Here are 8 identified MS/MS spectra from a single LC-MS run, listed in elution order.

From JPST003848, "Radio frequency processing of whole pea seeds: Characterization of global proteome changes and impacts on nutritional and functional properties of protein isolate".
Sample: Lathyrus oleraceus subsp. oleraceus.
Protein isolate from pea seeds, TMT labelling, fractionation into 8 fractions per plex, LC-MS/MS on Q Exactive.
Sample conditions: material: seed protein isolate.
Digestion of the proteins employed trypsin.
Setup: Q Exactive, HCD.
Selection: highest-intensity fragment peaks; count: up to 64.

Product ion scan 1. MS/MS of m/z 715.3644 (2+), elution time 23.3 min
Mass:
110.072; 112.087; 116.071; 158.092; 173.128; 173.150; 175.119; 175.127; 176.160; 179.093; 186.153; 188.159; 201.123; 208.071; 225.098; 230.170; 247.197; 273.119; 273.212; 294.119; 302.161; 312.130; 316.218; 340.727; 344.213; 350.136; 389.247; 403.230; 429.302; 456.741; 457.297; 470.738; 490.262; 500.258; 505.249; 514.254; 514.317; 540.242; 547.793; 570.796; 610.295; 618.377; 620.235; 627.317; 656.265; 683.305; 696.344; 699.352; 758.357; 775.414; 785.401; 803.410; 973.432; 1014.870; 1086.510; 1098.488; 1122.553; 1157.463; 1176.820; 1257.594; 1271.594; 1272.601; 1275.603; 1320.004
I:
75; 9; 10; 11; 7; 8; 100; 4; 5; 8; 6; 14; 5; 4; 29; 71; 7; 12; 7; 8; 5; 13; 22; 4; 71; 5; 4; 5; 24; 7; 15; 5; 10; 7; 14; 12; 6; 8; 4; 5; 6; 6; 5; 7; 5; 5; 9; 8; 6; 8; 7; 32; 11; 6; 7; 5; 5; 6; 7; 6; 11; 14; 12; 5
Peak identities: 175.12 (y1 +R) | 403.23 (y3 +LD) | 490.26 (y4 +S) | 627.32 (y5 +H) | 973.43 (y9) | 1086.51 (y10 +I) | 344.21 (b1 +(tmt)-N) | 457.30 (b2 +I) | 514.32 (b3 +G) | 803.41 (b6 +SDS) | 470.74 (b7^2+ +H) | 514.25 (b8^2+ +S) | 570.80 (b9^2+ +L) | 158.09 (y1-17) | 273.12 (y2-17) | 610.30 (y5-17) | 696.34 (y6-18) | 699.35 (b5-17) | 785.40 (b6-18) | 505.25 (b8-18^2+) | 316.22 (a1) | 429.30 (a2) | 775.41 (a6) | 173.13 (int SL-28) | 201.12 (int SL) | 225.10 (int SH) | 294.12 (int SHS-18) | 312.13 (int SHS) | 110.07 (immonium H) | 112.09 (immonium R-17) | 230.17 (whole tag)
Best candidate: (tmt)-NIGSDSHSLDR
How sure: 99%
Runners-up: none close
Bond coverage: 8 of 10 | Measured neutral mass: 1428.714 Da | Order not shown by the fragments: S4-S6

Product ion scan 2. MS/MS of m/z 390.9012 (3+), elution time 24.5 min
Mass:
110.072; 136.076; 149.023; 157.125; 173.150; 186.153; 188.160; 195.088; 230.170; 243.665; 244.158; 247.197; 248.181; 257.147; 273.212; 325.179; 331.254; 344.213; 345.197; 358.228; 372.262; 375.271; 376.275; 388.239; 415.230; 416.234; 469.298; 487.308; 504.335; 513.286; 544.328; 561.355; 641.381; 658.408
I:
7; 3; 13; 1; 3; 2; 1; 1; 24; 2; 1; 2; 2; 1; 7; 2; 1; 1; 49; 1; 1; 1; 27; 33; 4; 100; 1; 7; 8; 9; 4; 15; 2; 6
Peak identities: 376.28 (y1 +K(tmt)) | 504.34 (y2 +Q) | 561.36 (y3 +G) | 658.41 (y4 +P) | 345.20 (b1 +(tmt)-D) | 416.23 (b2 +A) | 513.29 (b3 +P) | 487.31 (y2-17) | 244.16 (y2-17^2+) | 544.33 (y3-17) | 641.38 (y4-17) | 388.24 (a2) | 230.17 (whole tag)
Best candidate: (tmt)-DAPPGQK(tmt)
How sure: 99%
Runners-up: none close
Bond coverage: 6 of 6 | Measured neutral mass: 1169.682 Da | Order not shown by the fragments: none

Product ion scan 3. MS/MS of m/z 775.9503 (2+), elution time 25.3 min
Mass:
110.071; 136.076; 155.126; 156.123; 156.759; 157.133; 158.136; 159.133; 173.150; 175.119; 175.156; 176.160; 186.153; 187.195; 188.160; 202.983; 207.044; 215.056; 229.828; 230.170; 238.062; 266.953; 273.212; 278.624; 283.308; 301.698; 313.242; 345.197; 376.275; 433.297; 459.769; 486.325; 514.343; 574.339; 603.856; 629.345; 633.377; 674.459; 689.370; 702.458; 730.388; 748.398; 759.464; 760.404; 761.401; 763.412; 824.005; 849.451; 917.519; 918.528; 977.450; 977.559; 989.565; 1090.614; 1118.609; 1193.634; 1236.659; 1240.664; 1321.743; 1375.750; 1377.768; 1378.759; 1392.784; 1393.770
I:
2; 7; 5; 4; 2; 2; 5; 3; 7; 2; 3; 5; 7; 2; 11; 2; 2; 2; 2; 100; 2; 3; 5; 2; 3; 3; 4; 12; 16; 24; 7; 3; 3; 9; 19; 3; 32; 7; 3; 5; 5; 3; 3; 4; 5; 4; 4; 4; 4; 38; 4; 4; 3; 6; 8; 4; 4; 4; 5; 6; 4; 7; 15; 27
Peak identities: 376.28 (y1 +K(tmt)) | 433.30 (y2 +G) | 633.38 (y4 +AE) | 748.40 (y5 +D) | 849.45 (y6 +T) | 603.86 (y7^2+ +K(tmt)) | 345.20 (b1 +(tmt)-D) | 702.46 (b2 +K(tmt)) | 918.53 (b4 +TD) | 459.77 (b4^2+) | 989.57 (b5 +A) | 1118.61 (b6 +E) | 730.39 (y5-18) | 674.46 (a2) | 1090.61 (a6) | 574.34 (int K(tmt)TD) | 230.17 (whole tag)
Best candidate: (tmt)-DK(tmt)TDAEGK(tmt)
How sure: 90%
Runners-up: none close
Bond coverage: 7 of 7 | Measured neutral mass: 1549.886 Da | Order not shown by the fragments: none

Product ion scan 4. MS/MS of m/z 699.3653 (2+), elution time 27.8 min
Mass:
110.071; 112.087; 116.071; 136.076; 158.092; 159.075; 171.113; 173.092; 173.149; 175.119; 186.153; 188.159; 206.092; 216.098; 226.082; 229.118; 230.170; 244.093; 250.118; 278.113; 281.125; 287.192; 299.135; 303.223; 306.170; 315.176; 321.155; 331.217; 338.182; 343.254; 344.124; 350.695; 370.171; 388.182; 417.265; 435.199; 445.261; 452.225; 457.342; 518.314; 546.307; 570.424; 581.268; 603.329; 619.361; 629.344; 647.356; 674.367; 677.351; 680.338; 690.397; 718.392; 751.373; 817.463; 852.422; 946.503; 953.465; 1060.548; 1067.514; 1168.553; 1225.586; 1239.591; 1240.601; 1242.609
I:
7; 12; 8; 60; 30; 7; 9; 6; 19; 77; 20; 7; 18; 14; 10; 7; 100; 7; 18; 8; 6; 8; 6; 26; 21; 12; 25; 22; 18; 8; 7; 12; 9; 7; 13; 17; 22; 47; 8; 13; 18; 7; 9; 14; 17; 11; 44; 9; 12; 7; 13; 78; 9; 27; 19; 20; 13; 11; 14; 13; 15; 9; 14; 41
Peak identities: 175.12 (y1 +R) | 338.18 (y2 +Y) | 452.23 (y3 +N) | 581.27 (y4 +E) | 680.34 (y5 +V) | 751.37 (y6 +A) | 852.42 (y7 +T) | 953.47 (y8 +T) | 1067.51 (y9 +N) | 331.22 (b1 +(tmt)-T) | 445.26 (b2 +N) | 546.31 (b3 +T) | 647.36 (b4 +T) | 718.39 (b5 +A) | 817.46 (b6 +V) | 946.50 (b7 +E) | 1060.55 (b8 +N) | 158.09 (y1-17) | 321.16 (y2-17) | 435.20 (y3-17) | 629.34 (b4-18) | 303.22 (a1) | 417.27 (a2) | 518.31 (a3) | 619.36 (a4) | 690.40 (a5) | 171.11 (int AV) | 173.09 (int TA) | 216.10 (int NT) | 226.08 (int EN-18) | 229.12 (int VE) | 244.09 (int EN) | 250.12 (int NY-28) | 278.11 (int NY) | 388.18 (int NTTA) | 112.09 (immonium R-17) | 136.08 (immonium Y) | 230.17 (whole tag)
Best candidate: (tmt)-TNTTAVENYR
How sure: 99%
Runners-up: none close
Bond coverage: 9 of 9 | Measured neutral mass: 1396.716 Da | Order not shown by the fragments: none

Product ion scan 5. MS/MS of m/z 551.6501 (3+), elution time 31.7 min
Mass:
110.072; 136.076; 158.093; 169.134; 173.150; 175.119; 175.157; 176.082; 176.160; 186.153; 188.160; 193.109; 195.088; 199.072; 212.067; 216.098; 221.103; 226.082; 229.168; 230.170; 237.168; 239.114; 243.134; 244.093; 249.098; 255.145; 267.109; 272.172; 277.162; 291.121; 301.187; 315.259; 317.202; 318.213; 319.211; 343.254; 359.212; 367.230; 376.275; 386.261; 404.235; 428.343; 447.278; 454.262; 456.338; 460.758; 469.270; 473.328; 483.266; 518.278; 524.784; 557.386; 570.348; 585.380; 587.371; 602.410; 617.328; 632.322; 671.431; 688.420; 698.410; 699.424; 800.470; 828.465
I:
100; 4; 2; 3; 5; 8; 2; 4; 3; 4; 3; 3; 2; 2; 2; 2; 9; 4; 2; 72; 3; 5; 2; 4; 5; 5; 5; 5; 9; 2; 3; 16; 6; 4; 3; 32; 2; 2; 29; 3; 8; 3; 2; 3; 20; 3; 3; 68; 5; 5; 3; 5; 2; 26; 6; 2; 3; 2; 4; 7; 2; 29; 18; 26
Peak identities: 376.28 (y1 +K(tmt)) | 473.33 (y2 +P) | 237.17 (y2^2+) | 587.37 (y3 +N) | 688.42 (y4 +T) | 343.25 (b1 +(tmt)-I) | 456.34 (b2 +I) | 585.38 (b3 +E) | 699.42 (b4 +N) | 828.47 (b5 +E) | 483.27 (b6^2+ +H) | 570.35 (y3-17) | 404.24 (y5-18^2+) | 524.78 (b7-18^2+) | 315.26 (a1) | 428.34 (a2) | 557.39 (a3) | 671.43 (a4) | 800.47 (a5) | 216.10 (int TN) | 221.10 (int HT-18) | 226.08 (int EN-18) | 239.11 (int HT) | 243.13 (int IE) | 244.09 (int EN) | 249.10 (int EH-18) | 267.11 (int EH) | 110.07 (immonium H) | 230.17 (whole tag)
Best candidate: (tmt)-IIENEHTNPK(tmt)
How sure: 99%
Runners-up: none close
Bond coverage: 9 of 9 | Measured neutral mass: 1651.928 Da | Order not shown by the fragments: none

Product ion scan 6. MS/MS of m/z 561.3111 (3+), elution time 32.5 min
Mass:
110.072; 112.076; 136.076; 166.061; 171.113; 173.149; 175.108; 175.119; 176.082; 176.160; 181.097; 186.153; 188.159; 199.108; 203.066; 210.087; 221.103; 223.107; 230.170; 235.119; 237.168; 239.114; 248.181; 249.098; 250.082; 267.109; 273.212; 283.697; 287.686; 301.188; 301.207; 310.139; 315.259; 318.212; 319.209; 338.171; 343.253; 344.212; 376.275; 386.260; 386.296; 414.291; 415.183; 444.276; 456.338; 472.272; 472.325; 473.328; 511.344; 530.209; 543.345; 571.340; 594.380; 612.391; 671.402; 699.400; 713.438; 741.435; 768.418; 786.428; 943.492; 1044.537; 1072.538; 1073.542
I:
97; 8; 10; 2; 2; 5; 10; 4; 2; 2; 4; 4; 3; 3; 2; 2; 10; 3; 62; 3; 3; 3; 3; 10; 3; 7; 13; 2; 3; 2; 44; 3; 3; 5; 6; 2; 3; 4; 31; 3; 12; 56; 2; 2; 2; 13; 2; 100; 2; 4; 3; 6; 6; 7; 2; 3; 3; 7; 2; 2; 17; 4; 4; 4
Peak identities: 376.28 (y1 +K(tmt)) | 473.33 (y2 +P) | 237.17 (y2^2+) | 301.21 (b1 +(tmt)-A) | 414.29 (b2 +L) | 511.34 (b3 +P) | 612.39 (b4 +T) | 741.44 (b5 +E) | 943.49 (b7 +SD) | 1072.54 (b8 +E) | 594.38 (b4-18) | 273.21 (a1) | 386.30 (a2) | 713.44 (a5) | 1044.54 (a8) | 171.11 (int PT-28) | 181.10 (int PT-18) | 199.11 (int PT) | 203.07 (int SD) | 235.12 (int HP) | 239.11 (int EH-28) | 249.10 (int EH-18) | 267.11 (int EH) | 415.18 (int PTES) | 530.21 (int PTESD) | 110.07 (immonium H) | 230.17 (whole tag) | 1073.54 (b8 isotope)
Best candidate: (tmt)-ALPTESDEHPK(tmt)
How sure: 99%
Runners-up: none close
Bond coverage: 9 of 10 | Measured neutral mass: 1680.911 Da | Order not shown by the fragments: S6-D7

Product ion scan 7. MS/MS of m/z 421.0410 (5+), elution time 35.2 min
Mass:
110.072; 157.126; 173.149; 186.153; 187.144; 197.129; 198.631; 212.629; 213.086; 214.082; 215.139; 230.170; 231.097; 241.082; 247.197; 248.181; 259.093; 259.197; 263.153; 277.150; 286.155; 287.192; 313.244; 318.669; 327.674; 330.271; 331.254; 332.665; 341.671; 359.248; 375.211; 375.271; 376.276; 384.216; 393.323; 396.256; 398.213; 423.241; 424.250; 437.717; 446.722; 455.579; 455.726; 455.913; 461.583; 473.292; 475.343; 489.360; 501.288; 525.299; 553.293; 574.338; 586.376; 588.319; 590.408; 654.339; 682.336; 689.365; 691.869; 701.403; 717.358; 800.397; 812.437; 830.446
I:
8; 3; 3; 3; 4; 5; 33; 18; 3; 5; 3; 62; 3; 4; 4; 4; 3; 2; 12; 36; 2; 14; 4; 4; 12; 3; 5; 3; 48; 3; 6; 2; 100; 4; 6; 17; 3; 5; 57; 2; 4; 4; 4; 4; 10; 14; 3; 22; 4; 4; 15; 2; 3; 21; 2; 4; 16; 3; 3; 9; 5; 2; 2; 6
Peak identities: 376.28 (y1 +K(tmt)) | 489.36 (y2 +L) | 590.41 (y3 +T) | 287.19 (b1 +(tmt)-G) | 424.25 (b2 +H) | 212.63 (b2^2+) | 553.29 (b3 +E) | 277.15 (b3^2+) | 682.34 (b4 +E) | 341.67 (b4^2+) | 398.21 (b5^2+ +I) | 455.73 (b6^2+ +D) | 423.24 (b7^3+ +K(tmt)) | 691.87 (b8^2+ +D) | 461.58 (b8^3+) | 359.25 (y1-17) | 332.67 (b4-18^2+) | 446.72 (b6-18^2+) | 259.20 (a1) | 396.26 (a2) | 525.30 (a3) | 654.34 (a4) | 187.14 (int TL-28) | 197.13 (int TL-18) | 213.09 (int ET-18) | 215.14 (int TL) | 231.10 (int ET) | 241.08 (int EE-18) | 259.09 (int EE) | 473.29 (int DK(tmt)) | 586.38 (int IDK(tmt)) | 588.32 (int DK(tmt)D) | 701.40 (int IDK(tmt)D) | 717.36 (int DK(tmt)DE) | 110.07 (immonium H) | 230.17 (whole tag)
Best candidate: (tmt)-GHEEIDK(tmt)DETLK(tmt)
How sure: 99%
Runners-up: none close
Bond coverage: 11 of 11 | Measured neutral mass: 2100.169 Da | Order not shown by the fragments: none

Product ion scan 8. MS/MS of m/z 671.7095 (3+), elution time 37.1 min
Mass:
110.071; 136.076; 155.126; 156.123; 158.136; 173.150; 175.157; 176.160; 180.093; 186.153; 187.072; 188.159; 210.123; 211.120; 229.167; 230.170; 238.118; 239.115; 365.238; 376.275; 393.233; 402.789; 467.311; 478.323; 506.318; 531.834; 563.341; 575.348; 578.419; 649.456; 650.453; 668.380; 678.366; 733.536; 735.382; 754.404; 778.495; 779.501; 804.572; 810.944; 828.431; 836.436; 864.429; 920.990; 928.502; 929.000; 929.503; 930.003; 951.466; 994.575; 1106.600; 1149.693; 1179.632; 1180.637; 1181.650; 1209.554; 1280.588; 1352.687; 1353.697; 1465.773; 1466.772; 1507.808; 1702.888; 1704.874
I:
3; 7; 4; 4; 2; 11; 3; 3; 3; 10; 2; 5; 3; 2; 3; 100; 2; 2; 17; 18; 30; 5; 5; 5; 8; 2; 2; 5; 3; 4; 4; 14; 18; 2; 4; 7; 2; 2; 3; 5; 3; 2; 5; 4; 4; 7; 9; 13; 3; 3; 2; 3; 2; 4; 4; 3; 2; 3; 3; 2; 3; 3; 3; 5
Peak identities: 376.28 (y1 +K(tmt)) | 733.54 (y2 +K(tmt)) | 804.57 (y3 +A) | 402.79 (y3^2+) | 467.31 (y4^2+ +E) | 531.83 (y5^2+ +E) | 1149.69 (y6 +S) | 575.35 (y6^2+) | 668.38 (y8^2+ +GE) | 1507.81 (y10 +GD) | 754.40 (y10^2+) | 810.94 (y11^2+ +I) | 393.23 (b1 +(tmt)-Y) | 506.32 (b2 +I) | 563.34 (b3 +G) | 678.37 (b4 +D) | 735.38 (b5 +G) | 864.43 (b6 +E) | 951.47 (b7 +S) | 1209.55 (b9 +EE) | 1280.59 (b10 +A) | 365.24 (a1) | 478.32 (a2) | 836.44 (a6) | 187.07 (int GE) | 136.08 (immonium Y) | 230.17 (whole tag)
Best candidate: (tmt)-YIGDGESEEAK(tmt)K(tmt)
How sure: 99%
Runners-up: none close
Bond coverage: 11 of 11 | Measured neutral mass: 2012.107 Da | Order not shown by the fragments: none